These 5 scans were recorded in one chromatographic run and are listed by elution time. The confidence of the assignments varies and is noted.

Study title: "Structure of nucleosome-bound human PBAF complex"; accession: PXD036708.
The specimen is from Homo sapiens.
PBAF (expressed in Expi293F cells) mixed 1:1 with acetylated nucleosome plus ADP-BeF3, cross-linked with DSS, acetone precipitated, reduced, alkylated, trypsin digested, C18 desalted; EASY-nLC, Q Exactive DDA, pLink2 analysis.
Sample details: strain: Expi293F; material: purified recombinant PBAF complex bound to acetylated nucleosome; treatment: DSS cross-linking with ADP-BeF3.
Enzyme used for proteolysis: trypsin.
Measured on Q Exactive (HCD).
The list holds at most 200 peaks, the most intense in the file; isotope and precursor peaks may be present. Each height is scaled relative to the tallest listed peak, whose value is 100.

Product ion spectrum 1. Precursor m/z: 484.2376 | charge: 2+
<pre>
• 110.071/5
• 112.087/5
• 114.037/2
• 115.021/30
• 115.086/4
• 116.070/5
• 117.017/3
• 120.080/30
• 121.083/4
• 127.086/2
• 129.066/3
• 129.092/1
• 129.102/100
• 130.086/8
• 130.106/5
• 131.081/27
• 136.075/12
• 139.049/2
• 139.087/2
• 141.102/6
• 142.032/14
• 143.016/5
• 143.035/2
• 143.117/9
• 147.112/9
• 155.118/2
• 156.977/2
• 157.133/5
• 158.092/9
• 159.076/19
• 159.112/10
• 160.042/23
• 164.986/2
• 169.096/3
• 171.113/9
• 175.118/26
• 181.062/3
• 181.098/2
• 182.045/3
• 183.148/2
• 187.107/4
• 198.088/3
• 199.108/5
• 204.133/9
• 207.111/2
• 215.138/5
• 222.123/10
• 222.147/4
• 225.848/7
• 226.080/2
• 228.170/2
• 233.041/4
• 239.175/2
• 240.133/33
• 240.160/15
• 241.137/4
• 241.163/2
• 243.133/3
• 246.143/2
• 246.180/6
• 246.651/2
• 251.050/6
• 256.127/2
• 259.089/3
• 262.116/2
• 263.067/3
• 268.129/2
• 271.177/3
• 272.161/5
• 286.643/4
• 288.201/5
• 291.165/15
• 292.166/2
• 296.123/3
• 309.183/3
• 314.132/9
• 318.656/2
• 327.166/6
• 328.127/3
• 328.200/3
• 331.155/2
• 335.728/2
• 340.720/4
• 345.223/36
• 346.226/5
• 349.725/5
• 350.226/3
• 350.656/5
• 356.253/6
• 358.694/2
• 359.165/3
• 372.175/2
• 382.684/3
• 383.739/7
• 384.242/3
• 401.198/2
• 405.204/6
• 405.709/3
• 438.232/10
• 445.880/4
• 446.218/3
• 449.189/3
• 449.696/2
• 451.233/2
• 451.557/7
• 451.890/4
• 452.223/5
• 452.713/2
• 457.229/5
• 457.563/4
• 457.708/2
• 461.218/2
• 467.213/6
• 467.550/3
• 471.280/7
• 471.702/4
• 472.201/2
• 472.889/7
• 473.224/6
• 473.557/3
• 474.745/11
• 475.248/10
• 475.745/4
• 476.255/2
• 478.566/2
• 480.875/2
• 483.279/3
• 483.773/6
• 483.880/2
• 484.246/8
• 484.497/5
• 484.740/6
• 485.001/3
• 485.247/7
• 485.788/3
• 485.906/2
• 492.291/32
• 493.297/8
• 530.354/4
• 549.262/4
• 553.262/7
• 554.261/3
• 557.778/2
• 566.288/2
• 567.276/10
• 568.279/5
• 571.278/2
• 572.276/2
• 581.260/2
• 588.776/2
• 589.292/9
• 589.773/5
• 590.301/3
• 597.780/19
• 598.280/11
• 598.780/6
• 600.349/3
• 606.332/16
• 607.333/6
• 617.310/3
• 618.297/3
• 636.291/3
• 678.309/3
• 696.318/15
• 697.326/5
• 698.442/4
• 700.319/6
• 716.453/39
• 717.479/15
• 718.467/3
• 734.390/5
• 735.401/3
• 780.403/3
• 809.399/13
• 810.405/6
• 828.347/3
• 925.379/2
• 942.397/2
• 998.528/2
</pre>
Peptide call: unidentified

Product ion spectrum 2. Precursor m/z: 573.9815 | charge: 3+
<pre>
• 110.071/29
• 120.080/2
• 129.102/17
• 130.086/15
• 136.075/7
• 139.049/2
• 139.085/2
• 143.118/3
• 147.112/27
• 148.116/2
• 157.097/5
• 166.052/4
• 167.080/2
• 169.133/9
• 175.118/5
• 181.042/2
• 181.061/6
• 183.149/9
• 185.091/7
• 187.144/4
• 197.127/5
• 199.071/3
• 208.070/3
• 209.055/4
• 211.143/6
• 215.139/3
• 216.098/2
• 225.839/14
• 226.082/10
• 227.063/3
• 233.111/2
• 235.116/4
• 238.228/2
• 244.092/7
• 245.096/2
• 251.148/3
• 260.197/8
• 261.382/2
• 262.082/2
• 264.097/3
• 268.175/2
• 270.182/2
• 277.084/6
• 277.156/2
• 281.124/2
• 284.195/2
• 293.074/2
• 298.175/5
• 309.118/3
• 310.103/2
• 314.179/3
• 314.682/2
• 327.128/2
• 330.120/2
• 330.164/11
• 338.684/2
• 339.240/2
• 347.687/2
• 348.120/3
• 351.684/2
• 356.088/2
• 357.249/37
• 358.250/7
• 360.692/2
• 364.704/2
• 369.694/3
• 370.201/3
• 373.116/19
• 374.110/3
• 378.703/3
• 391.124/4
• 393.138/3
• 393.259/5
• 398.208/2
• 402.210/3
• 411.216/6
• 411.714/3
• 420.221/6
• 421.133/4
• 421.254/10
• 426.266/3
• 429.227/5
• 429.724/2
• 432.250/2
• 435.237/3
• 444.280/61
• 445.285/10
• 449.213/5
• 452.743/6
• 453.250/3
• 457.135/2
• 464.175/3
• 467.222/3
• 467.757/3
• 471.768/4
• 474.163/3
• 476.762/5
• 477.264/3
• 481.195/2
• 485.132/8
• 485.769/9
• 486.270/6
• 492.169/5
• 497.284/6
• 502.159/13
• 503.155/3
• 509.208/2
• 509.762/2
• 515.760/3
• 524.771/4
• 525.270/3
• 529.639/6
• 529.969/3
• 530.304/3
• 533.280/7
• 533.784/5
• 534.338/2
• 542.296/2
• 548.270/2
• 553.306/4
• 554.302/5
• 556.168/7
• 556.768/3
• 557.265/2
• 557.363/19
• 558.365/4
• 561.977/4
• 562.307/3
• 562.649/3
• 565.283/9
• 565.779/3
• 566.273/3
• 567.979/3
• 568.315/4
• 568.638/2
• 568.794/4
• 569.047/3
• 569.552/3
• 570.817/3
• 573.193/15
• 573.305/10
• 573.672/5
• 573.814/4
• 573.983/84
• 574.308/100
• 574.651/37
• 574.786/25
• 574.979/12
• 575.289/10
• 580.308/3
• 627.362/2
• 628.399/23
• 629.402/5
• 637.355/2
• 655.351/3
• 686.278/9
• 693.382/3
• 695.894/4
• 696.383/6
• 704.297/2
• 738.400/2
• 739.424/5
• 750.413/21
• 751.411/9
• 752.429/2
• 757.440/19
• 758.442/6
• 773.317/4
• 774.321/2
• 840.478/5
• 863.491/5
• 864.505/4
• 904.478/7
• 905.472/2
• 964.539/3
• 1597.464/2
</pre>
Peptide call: RKPDGTTTLGLLHPVD
Est. probability: 0.99
PTMs: none
Explained intensity: 21%
Backbone bonds with an ion: 11 of 15
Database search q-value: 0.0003
From protein: Bromodomain-containing protein 7 (BRD7, Q9NPI1)
Position in protein: 343-358
Stretches of unproven order: R1-D4, V15-D16
Matched peaks: prec 3+ at 573.983 | imm. H at 110.071 | y7 at 750.413 | y3 at 330.164 | b9 2+ at 485.769 | y7 iso1 at 751.411 | b9 2+ iso1 at 486.270 | b8-H2O 2+ at 420.221 | b4 at 497.284 | b9-H2O 2+ at 476.762 | y8 at 863.491 | b8 2+ at 429.227 | y4-H2O at 449.213 | b5 at 554.302 | b13 2+ at 695.894 | prec-NH3 3+ at 568.315 | b7 2+ at 378.703 | b7-H2O 2+ at 369.694 | y4 at 467.222 | prec-H2O 3+ at 567.979 | b6 at 655.351 | b9-H2O 2+ iso1 at 477.264 | y5 at 580.308 | y6 at 693.382 | b11 2+ at 570.817 | y9 at 964.539 | b12 2+ at 627.362 | b7-H2O at 738.400 | b2-NH3 at 268.175 | b8 2+ iso1 at 429.724 | y2 at 233.111 | y8 2+ at 432.250

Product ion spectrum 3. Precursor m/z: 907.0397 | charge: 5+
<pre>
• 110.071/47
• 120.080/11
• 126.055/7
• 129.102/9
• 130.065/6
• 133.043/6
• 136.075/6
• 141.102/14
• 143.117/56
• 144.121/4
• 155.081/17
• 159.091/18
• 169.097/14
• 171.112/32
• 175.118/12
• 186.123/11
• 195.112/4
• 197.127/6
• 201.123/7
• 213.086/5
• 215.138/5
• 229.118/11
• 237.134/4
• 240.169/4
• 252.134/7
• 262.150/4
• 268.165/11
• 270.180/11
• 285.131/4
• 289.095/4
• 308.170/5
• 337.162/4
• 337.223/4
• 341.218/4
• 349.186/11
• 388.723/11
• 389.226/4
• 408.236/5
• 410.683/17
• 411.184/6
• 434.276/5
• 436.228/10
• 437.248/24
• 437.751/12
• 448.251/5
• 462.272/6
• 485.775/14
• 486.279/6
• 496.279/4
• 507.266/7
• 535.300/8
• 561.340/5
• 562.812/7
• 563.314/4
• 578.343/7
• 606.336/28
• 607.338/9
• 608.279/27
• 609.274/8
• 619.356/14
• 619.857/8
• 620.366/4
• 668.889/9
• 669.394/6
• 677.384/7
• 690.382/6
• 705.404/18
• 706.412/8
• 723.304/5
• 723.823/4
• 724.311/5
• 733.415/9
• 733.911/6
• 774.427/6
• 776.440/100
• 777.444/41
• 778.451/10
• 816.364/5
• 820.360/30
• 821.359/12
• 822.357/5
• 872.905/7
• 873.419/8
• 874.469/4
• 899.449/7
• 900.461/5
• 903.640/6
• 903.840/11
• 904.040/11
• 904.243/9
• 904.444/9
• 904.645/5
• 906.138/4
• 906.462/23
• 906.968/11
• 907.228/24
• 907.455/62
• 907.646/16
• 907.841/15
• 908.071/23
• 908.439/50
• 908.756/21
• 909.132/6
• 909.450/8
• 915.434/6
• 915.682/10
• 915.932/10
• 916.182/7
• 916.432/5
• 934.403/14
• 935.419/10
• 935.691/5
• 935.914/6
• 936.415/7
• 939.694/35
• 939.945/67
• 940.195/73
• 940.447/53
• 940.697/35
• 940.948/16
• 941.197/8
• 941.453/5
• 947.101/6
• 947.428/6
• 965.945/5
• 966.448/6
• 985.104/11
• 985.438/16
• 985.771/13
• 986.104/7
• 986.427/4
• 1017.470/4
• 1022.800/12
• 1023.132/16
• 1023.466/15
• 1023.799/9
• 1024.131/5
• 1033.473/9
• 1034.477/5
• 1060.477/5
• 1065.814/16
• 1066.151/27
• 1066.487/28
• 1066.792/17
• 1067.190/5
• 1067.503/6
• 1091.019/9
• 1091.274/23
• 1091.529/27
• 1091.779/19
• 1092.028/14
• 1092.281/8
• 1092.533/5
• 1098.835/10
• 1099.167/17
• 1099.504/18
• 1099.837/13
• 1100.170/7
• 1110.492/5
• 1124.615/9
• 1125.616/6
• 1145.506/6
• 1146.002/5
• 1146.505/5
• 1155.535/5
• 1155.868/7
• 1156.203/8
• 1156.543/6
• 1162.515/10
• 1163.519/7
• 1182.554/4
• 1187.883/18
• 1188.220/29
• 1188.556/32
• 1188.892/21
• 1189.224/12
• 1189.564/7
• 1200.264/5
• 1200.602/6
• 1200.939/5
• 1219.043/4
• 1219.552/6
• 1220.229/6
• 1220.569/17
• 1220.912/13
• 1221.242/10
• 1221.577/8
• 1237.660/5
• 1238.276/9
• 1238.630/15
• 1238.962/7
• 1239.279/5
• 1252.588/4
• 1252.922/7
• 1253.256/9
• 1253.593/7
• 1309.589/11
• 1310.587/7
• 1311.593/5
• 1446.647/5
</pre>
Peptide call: AVVAQHVAPPPGIVEIDSEK[+57.0215]FAC[+57.0215]QWLNAHFEVNPDC[+57.0215]SVSR
Est. probability: 0.45
Alternative assignments: AVVAQHVAPPPGIVEIDSE[+57.0215]KFAC[+57.0215]QWLNAHFEVNPDC[+57.0215]SVSR [0.15]; AVVAQHVAPPPGIVEID[+57.0215]SEKFAC[+57.0215]QWLNAHFEVNPDC[+57.0215]SVSR [0.10]; AVVAQHVAPPPGIVE[+57.0215]IDSEKFAC[+57.0215]QWLNAHFEVNPDC[+57.0215]SVSR [0.05]
Matched peaks under the best match: b8 at 776.440 | a2 at 143.117 | imm. H at 110.071 | b8 iso1 at 777.444 | b2 at 171.112 | y30 3+ iso2 at 1188.556 | y7 at 820.360 | y30 3+ iso1 at 1188.220 | y26 3+ iso2 at 1066.487 | b6 at 606.336 | y26 3+ iso1 at 1066.151 | y5 at 608.279 | b9 2+ at 437.248 | y30 3+ iso3 at 1188.892 | b7 at 705.404 | y30 3+ at 1187.883 | imm. W at 159.091 | y27 3+ iso2 at 1099.504 | y7 2+ at 410.683 | y27 3+ iso1 at 1099.167 | int PG at 155.081 | y31 3+ iso1 at 1220.569 | y25 3+ iso1 at 1023.132 | y24 3+ iso1 at 985.438 | y26 3+ at 1065.814 | y25 3+ iso2 at 1023.466 | int AP-CO at 141.102 | int AP at 169.097 | b10 2+ at 485.775 | y8 at 934.403 | b13 2+ at 619.356 | y24 3+ iso2 at 985.771 | y31 3+ iso2 at 1220.912 | y27 3+ iso3 at 1099.837 | y7 iso1 at 821.359 | b9 2+ iso1 at 437.751 | y1 at 175.118 | y25 3+ at 1022.800 | y11 at 1309.589 | y24 3+ at 985.104 | prec-NH3 5+ iso2 at 904.040 | int PPPG at 349.186 | int VE at 229.118 | b8 2+ at 388.723 | prec-NH3 5+ iso1 at 903.840 | int VAP at 268.165 | imm. F at 120.080 | b3 at 270.180 | y10 at 1162.515 | y27 3+ at 1098.835 | b8 iso2 at 778.451 | int VAQH at 436.228 | y31 3+ iso3 at 1221.242 | y25 3+ iso3 at 1023.799 | b15 2+ at 733.415 | y9 at 1033.473 | b12 at 1124.615 | prec-NH3 5+ iso3 at 904.243 | y32 3+ iso2 at 1253.256 | b6 iso1 at 607.338 | b14 2+ at 668.889 | b13 2+ iso1 at 619.857 | y29 3+ iso2 at 1156.203 | b7 iso1 at 706.412 | y11 iso1 at 1310.587 | y29 3+ iso1 at 1155.868 | int PPG at 252.134 | int VE-CO at 201.123 | y15 2+ at 872.905 | y32 3+ iso1 at 1252.922 | y24 3+ iso3 at 986.104 | y32 3+ iso3 at 1253.593 | b12 2+ at 562.812 | y10 iso1 at 1163.519 | a6 at 578.343 | y7 2+ iso1 at 411.184 | b15 2+ iso1 at 733.911 | b14 2+ iso1 at 669.394 | b10 2+ iso1 at 486.279 | y16 2+ iso1 at 966.448 | y20 2+ iso1 at 1219.552 | imm. C(cam) at 133.043 | b12 iso1 at 1125.616 | y31 3+ at 1220.229 | int PPPGI at 462.272 | y19 2+ at 1145.506 | y29 3+ iso3 at 1156.543 | prec-NH3 5+ at 903.640 | y16 2+ at 965.945 | y4 at 448.251 | y29 3+ at 1155.535 | int PPPGIV at 561.340 | y6 at 723.304 | y19 2+ iso1 at 1146.002 | y14 2+ at 816.364 | y9 iso1 at 1034.477 | y11 iso2 at 1311.593 | y7 iso2 at 822.357 | int PD at 213.086 | y19 2+ iso2 at 1146.505 | y12 at 1446.647 | int HVA at 308.170 | int C[+57.0215]Q at 289.095 | int PGIVE at 496.279 | int PP at 195.112 | b8 2+ iso1 at 389.226 | y20 2+ at 1219.043 | y2 at 262.150 | y32 3+ at 1252.588 | b12 2+ iso1 at 563.314 | y12 2+ at 723.823 | b4 at 341.218 | int HV at 237.134 | a2 iso1 at 144.121 | int AQH at 337.162

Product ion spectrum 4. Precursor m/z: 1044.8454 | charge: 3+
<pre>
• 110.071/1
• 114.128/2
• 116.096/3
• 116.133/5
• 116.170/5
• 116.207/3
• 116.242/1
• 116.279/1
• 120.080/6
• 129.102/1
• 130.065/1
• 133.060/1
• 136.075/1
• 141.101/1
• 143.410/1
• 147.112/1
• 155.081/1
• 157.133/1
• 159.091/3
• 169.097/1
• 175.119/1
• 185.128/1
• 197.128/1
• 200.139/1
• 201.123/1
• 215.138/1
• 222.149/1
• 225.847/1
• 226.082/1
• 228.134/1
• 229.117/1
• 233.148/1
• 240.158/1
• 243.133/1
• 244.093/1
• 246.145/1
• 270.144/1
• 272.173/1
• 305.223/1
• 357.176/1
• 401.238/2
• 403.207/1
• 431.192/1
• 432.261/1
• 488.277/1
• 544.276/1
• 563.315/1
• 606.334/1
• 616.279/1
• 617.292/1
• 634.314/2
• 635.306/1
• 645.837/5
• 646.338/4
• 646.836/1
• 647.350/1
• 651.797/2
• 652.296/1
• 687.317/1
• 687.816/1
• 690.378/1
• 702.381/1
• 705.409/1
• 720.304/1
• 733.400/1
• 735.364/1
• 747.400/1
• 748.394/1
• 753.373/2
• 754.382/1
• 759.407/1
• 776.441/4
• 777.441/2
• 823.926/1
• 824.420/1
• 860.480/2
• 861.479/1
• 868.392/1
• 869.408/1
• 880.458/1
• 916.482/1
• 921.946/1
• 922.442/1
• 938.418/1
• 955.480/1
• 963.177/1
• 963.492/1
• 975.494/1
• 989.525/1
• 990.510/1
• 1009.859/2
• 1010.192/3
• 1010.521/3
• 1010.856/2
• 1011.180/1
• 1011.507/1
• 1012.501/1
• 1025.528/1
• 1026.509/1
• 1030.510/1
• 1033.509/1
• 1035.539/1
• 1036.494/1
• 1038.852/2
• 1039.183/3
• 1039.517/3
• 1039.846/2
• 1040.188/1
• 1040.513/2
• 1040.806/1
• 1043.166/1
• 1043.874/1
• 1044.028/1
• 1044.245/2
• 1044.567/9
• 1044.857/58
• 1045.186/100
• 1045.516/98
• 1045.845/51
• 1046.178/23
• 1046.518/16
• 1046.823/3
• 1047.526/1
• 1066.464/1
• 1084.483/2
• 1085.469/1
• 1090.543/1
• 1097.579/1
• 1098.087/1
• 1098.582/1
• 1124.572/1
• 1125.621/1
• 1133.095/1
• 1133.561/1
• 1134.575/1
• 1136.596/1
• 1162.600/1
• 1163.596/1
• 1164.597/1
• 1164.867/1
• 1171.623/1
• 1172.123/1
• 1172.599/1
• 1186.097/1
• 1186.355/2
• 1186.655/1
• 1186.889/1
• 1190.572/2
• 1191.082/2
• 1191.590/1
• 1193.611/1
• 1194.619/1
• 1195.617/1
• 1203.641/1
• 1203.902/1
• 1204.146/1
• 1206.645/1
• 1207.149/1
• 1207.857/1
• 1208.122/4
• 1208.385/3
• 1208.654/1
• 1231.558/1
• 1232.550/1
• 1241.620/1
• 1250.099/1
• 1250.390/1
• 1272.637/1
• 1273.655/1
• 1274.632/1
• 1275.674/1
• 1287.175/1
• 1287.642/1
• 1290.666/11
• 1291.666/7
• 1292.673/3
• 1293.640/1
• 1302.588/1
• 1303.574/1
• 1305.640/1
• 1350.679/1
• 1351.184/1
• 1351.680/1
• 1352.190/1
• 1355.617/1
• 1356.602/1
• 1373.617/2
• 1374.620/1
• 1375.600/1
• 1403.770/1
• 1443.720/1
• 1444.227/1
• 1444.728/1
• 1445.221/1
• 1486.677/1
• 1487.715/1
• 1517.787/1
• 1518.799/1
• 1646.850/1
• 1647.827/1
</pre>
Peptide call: no peptide assigned

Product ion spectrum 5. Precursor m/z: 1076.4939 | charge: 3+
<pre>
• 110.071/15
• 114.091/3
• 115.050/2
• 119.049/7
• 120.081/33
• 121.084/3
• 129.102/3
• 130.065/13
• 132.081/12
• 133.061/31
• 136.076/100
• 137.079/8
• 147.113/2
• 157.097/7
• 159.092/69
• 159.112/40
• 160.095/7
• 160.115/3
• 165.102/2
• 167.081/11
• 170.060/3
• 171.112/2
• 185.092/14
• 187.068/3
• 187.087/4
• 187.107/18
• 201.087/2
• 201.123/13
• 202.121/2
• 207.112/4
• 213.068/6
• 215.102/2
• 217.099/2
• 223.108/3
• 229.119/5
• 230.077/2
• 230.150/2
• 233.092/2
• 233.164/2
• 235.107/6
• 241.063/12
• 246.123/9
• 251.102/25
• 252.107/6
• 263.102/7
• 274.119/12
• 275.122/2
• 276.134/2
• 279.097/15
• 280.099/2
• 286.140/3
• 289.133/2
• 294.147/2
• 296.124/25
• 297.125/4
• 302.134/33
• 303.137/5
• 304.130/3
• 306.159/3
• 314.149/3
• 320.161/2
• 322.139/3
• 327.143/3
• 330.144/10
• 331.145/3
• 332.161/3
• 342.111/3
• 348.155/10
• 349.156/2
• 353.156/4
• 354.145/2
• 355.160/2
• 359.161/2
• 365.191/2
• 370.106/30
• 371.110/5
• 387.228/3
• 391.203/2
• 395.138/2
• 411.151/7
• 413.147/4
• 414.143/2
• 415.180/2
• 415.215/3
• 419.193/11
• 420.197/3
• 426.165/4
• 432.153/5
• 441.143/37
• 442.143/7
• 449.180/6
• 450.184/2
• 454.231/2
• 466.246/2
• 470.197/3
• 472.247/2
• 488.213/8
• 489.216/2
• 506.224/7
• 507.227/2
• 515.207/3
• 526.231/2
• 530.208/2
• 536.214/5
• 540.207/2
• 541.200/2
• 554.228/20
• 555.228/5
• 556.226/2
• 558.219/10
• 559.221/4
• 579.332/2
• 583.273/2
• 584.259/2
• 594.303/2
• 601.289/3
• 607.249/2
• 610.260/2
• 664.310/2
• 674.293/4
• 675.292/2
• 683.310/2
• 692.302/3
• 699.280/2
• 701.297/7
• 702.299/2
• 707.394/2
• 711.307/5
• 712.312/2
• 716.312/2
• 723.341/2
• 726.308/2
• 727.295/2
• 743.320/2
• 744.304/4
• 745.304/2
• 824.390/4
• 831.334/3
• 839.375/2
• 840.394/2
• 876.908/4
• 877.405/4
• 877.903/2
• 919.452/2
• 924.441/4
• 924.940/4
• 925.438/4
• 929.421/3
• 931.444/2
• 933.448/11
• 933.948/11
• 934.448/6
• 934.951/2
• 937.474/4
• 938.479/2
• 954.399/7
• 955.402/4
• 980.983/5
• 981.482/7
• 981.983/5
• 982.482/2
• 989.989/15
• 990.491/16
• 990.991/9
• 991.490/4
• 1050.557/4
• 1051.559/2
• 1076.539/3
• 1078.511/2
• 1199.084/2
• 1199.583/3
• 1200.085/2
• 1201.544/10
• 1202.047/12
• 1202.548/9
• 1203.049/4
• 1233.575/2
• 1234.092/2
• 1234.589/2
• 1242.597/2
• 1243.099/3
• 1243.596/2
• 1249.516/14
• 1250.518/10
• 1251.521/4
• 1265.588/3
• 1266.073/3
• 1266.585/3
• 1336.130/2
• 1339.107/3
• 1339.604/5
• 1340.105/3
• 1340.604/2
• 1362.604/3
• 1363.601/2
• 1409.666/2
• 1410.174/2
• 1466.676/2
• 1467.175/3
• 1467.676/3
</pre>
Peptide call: SVDLGEDNVTEQTNHIIIPSYASWFDYN
Est. probability: 0.99
PTMs: none
Explained intensity: 67%
Backbone bonds with an ion: 14 of 27
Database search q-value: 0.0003
From protein: SWI/SNF complex subunit SMARCC1 (SMARCC1, Q92922)
Position in protein: 434-461
Stretches of unproven order: S1-V2, G5-D7, N8-V9, T10-I16, P19-A22
Matched peaks: imm. Y at 136.076 | imm. W at 159.092 | a2 at 159.112 | imm. F at 120.081 | b3 at 302.134 | y1 at 133.061 | y2 at 296.124 | int SY at 251.102 | b2 at 187.107 | b18 2+ iso1 at 990.491 | y2-NH3 at 279.097 | b18 2+ at 989.989 | imm. H at 110.071 | y10 at 1249.516 | int PS at 185.092 | int VT at 201.123 | int SW at 274.119 | int PS-H2O at 167.081 | int PSYA at 419.193 | b17 2+ at 933.448 | b17 2+ iso1 at 933.948 | int PSY at 348.155 | y10 iso1 at 1250.518 | y4 at 558.219 | int PSY-H2O at 330.144 | b18 2+ iso2 at 990.991 | int SW-CO at 246.123 | imm. Y iso1 at 137.079 | int FD at 263.102 | imm. W iso1 at 160.095 | y3 at 411.151 | int PSYAS at 506.224 | int PS-CO at 157.097 | b18-NH3 2+ at 981.482 | b17 2+ iso2 at 934.448 | int WFD at 449.180 | int NH at 252.107 | int YA at 235.107 | int DL at 229.119 | b3 iso1 at 303.137 | int SWFD at 536.214 | b18-H2O 2+ at 980.983 | b18-NH3 2+ iso1 at 981.983 | y5 at 744.304 | b17-H2O 2+ at 924.441 | y10 iso2 at 1251.521 | b16 2+ iso1 at 877.405 | int FDY at 426.165 | b18 2+ iso3 at 991.490 | b17-H2O 2+ iso1 at 924.940 | b16 2+ at 876.908 | int YA-CO at 207.112 | int TNH at 353.156 | y2 iso1 at 297.125 | y4 iso1 at 559.221 | b17-H2O 2+ iso2 at 925.438 | y6 at 831.334 | b9 at 929.421 | int SYA-H2O at 304.130 | b26 2+ iso1 at 1467.175 | b22 2+ iso1 at 1199.583 | b26 2+ iso2 at 1467.676 | b4 at 415.215 | int DLG at 286.140 | a2 iso1 at 160.115 | int SY-CO at 223.108 | int SYA at 322.139 | int PSY-H2O iso1 at 331.145 | y11 at 1362.604 | imm. F iso1 at 121.084 | int PSYA iso1 at 420.197 | b23 2+ iso1 at 1243.099 | int PSYASW at 692.302 | int NHI at 365.191 | b23-NH3 2+ at 1234.092 | b6-H2O at 583.273 | y2-NH3 iso1 at 280.099 | int DLGE at 415.180 | int DN at 230.077 | y11 iso1 at 1363.601 | int SY-H2O at 233.092 | b22 2+ at 1199.084 | b18-NH3 2+ iso2 at 982.482 | y5 iso1 at 745.304 | b17 2+ iso3 at 934.951 | b26 2+ at 1466.676 | b5-H2O at 454.231 | int PSY iso1 at 349.156 | int PSYAS iso1 at 507.227 | b16 2+ iso2 at 877.903 | int WFD iso1 at 450.184 | y1-H2O at 115.050 | b23 2+ at 1242.597 | b7 at 716.312 | b22 2+ iso2 at 1200.085 | int SW iso1 at 275.122 | b23 2+ iso2 at 1243.596 | y4-H2O at 540.207 | int LG at 171.112 | int VD at 215.102 | b23-NH3 2+ iso1 at 1234.589